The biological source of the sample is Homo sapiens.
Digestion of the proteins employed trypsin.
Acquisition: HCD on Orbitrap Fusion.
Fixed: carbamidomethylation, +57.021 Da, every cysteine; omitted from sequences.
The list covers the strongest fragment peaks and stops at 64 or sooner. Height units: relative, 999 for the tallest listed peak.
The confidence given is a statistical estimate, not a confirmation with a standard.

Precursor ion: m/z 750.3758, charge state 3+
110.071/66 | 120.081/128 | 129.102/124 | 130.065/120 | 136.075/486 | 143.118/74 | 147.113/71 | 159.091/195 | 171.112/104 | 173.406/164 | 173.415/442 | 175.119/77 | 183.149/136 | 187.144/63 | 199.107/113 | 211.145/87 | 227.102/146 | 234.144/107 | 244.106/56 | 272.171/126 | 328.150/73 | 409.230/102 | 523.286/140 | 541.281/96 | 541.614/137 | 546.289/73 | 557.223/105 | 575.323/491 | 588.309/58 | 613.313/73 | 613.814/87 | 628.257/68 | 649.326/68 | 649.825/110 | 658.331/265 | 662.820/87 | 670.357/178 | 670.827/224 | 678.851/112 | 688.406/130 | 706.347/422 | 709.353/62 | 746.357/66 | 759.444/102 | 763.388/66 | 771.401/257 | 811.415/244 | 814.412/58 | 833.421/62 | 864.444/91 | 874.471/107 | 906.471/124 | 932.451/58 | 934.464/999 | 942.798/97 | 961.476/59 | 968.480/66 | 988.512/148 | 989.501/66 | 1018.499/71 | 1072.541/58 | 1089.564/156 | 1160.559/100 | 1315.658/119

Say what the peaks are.
y1 = 147.113 | y2 = 234.144 | y5 = 575.323 | y6 = 688.406 | y7 = 759.444 | y8 = 874.471 | y9 = 988.512 | y10 = 1089.564 | y12 = 1315.658 | y12++ = 658.331 | y17++ = 961.476 | b7 = 771.401 | b8 = 934.464 | b10 = 1160.559 | y1-H2O = 129.102 | y10-NH3 = 1072.541 | y12-H2O++ = 649.326 | y12-NH3++ = 649.825 | a8 = 906.471 | int. IP-CO = 183.149 | int. PE-CO = 199.107 | int. IP = 211.145 | int. PE = 227.102 | int. PET = 328.150 | int. PETND = 557.223 | int. PETNDA = 628.257 | imm(Y) = 136.075

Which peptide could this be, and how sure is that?
LDVRDTAYPETNDAIPMISK
Certainty: 99%

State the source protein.
Structural maintenance of chromosomes protein 3 (SMC3, Q9UQE7), residues 593 to 612.

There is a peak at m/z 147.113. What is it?
m/z: 147.113 | Ion: y1 | Description: the last residue (K), charge 1+

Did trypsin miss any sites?
1 found, after R4.